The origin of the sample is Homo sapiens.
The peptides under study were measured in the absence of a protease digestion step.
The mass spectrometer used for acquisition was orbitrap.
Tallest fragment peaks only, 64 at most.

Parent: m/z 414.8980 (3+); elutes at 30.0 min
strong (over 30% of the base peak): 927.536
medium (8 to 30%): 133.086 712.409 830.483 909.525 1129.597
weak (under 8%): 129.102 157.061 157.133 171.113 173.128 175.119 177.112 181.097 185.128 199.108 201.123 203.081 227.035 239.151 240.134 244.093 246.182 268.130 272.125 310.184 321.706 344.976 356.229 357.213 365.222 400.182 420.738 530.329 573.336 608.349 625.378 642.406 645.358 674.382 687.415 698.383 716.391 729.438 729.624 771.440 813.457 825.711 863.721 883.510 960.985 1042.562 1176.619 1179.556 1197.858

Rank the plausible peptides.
{"ISDPTSPLRTR": "99%"}

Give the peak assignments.
int PT-CO (171.113), a2 (173.128), y1 (175.119), int PT-H2O (181.097), int PT (199.108), b2 (201.123), y5(2+) (321.706), y6(2+) (365.222), y5-NH3 (625.378), y5 (642.406), y6-NH3 (712.409), y6 (729.438), y7-NH3 (813.457), y7 (830.483), y8-H2O (909.525), y8 (927.536), y9 (1042.562), y10 (1129.597)

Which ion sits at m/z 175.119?
The peak at m/z 175.119 is the ion y1, which here means the last residue (R), charge 1+.

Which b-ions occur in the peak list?
b2.

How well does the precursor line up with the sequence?
The theoretical m/z is 414.8982, which gives an error of -0.5 ppm.

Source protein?
Immunoglobulin J chain (JCHAIN, P01591), residues 72 to 82.